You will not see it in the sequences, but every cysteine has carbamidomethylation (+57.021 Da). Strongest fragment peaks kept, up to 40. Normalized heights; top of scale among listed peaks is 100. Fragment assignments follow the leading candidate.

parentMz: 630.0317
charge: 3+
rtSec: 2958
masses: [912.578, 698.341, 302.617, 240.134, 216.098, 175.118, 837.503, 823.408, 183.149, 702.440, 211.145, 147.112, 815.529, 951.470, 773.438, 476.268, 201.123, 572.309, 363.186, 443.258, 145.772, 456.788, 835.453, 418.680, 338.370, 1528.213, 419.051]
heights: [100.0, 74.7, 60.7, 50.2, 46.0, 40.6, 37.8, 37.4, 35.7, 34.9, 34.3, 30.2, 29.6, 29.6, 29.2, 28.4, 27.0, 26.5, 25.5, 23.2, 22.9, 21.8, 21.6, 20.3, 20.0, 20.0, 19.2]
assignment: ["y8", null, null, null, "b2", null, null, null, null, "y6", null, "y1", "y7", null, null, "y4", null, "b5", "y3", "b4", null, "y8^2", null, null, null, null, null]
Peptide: SQKVEFEKPLILLSEK [very strong, 99%]
PTMs: none; Molecular formula: C87H146N20O26; Calculated mass: 1887.0717 Da; Explained intensity: 39%; Backbone bonds with an ion: 9 of 15; Residues whose order the peaks leave open: S1-Q2, K3-V4, F6-K8, S14-E15

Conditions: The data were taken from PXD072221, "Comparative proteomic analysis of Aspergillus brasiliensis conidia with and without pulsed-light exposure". The sample derives from Aspergillus brasiliensis CBS 101740. Recorded for this sample: strain: CBS 101740; material: conidia; treatment: pulsed light; dose: 1.24 J/cm2. Cleaved with trypsin. Analysis was carried out on Q Exactive HF.